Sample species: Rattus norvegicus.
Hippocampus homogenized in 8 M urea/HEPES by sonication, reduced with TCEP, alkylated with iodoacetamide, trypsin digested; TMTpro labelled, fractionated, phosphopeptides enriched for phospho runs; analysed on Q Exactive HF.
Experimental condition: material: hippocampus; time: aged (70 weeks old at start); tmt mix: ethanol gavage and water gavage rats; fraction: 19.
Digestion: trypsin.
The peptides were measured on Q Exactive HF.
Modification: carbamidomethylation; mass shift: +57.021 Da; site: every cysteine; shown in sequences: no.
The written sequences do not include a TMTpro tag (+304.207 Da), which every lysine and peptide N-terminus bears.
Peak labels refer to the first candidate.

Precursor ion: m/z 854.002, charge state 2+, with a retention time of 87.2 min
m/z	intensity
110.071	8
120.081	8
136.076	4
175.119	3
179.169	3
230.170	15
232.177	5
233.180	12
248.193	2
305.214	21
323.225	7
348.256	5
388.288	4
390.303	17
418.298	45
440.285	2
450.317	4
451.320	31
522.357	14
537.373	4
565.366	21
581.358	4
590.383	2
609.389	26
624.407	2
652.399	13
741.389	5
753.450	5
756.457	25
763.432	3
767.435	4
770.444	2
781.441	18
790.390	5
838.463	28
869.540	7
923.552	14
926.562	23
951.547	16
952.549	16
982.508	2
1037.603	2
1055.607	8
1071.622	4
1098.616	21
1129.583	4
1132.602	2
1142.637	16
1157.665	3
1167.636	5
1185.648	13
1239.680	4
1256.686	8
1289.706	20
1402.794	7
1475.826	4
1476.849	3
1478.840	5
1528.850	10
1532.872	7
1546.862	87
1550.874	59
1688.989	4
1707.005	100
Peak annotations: 120.081: Imm-F, 305.214: cleaved tag, 390.303: a1, 418.298: b1, 451.320: y1, 522.357: y2, 537.373: a2, 565.366: b2, 609.389: y3, 624.407: a3, 652.399: b3, 753.450: a4, 756.457: y4, 763.432: b4-H2O, 781.441: b4, 838.463: b5, 869.540: y5, 923.552: a6, 926.562: y6, 951.547: b6, 952.549: b6 isotope, 1037.603: y7-H2O, 1055.607: y7, 1098.616: b7, 1142.637: y8, 1167.636: b8-H2O, 1185.648: b8, 1256.686: b9, 1289.706: y9, 1707.005: precursor
Proposed peptide: LFSEGLFSAK
Est. probability: 0.99
Competing matches: none
Theoretical neutral mass: 1705.9900 Da
Share of listed intensity explained: 65%
Cleavages seen: 9 of 9
Protein's organism: Rattus norvegicus
Measured neutral mass: 1705.989 Da
Order not fixed by the main ion series: none